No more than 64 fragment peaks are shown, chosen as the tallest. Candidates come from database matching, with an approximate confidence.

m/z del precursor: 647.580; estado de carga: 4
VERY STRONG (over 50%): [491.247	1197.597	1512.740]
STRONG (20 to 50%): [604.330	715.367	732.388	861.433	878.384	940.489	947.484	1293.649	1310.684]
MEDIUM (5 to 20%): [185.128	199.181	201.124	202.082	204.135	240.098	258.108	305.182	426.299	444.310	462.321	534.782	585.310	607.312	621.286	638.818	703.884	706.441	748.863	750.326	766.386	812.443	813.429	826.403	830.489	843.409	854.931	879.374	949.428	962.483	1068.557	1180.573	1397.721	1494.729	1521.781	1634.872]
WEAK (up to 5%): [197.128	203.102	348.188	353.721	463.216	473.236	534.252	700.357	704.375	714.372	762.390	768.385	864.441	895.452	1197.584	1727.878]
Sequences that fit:
1) [Carbamidomethyl]-RENKNLQQEISDLTEQLGETGK: 35%
2) RENK[Carbamidomethyl]NLQQEISDLTEQLGETGK: 20%
3) RENK[Carbamidomethyl]NLQQEISDLTEQIGETGK: 20%
4) none of these: 25%
Assignments, assuming the first:
1512.740 b12+
1197.597 b9+
491.247 y5+
604.330 y6+
1310.684 b10+
861.433 y8+
715.367 y7-NH3+
940.489 b7+
1293.649 b10-NH3+
732.388 y7+
1494.729 b12-H2O+
305.182 y3+
962.483 y9+
854.931 b14-H2O++
585.310 b4+
1180.573 b9-NH3+
1397.721 b11+
204.135 y2+
201.124 int(IS)
812.443 b6+
534.782 b8++
240.098 int(QE-H2O)
258.108 int(QE)
1068.557 b8+
473.236 y5-H2O+
714.372 y7-H2O+

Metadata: The sample under study is from Danio rerio. Recorded for this sample: material: regenerating mandible tissue. The peptides come from proteins digested with trypsin. The instrument used was Q Exactive HF. Multiply charged fragments may be listed at their singly charged m/z, since the data were charge-deconvoluted.